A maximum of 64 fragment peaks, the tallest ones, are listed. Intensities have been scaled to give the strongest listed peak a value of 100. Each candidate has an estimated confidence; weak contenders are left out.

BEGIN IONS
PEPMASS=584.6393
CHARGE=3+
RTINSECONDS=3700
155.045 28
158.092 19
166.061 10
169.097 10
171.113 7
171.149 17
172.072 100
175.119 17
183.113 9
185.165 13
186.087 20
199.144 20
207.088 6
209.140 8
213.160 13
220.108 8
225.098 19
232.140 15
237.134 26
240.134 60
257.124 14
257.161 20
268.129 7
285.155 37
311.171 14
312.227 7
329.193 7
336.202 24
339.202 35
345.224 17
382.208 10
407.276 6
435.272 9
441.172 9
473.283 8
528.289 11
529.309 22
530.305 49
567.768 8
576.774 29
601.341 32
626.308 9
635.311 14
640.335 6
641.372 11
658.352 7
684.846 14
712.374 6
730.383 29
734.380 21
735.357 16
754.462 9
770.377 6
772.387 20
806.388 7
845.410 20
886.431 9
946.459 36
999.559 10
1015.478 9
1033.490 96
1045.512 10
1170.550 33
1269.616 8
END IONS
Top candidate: GNIVVVHSTDEAGQLGR, confident, 99%
Formula: C73H122N24O26 | Intensity explained: 73% | Backbone bonds with an ion: 15 of 16 | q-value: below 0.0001 | Source protein: Leucine-binding protein domain-containing protein (SPO0398, Q5LWE4) | Protein positions: 173-189 | Protein's organism: Ruegeria pomeroyi | Measured neutral mass: 1750.896 Da | Order not fixed by the main ion series: G1-N2
Peak annotations:
* 155.045 = b2-NH3
* 158.092 = y1-NH3
* 171.113 = internal LG
* 171.149 = internal VV-CO
* 172.072 = b2
* 175.119 = y1
* 185.165 = internal IV-CO
* 186.087 = internal GQ
* 199.144 = internal VV
* 207.088 = internal HS-H2O
* 209.140 = internal VH-CO
* 213.160 = internal IV
* 225.098 = internal HS
* 232.140 = y2
* 237.134 = internal VH
* 257.124 = internal AGQ
* 257.161 = a3
* 268.129 = b3-NH3
* 285.155 = b3
* 312.227 = internal IVV
* 336.202 = internal VVH
* 345.224 = y3
* 435.272 = internal VVVH
* 441.172 = internal HSTD
* 473.283 = y4
* 530.305 = y5
* 576.774 = y11-H2O++
* 601.341 = y6
* 626.308 = y12-H2O++
* 635.311 = y12++
* 684.846 = y13++
* 712.374 = y7-H2O
* 730.383 = y7
* 734.380 = y14++
* 845.410 = y8
* 946.459 = y9
* 1015.478 = y10-H2O
* 1033.490 = y10
* 1170.550 = y11
* 1269.616 = y12

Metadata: Species listed for the study: Alteromonas macleodii and Ruegeria pomeroyi DSS-3. Conditions of this sample: strain: DSS-3; material: cells; medium: glucose + acetate. Digestion enzyme: trypsin. Mass spectrometer: Orbitrap Fusion.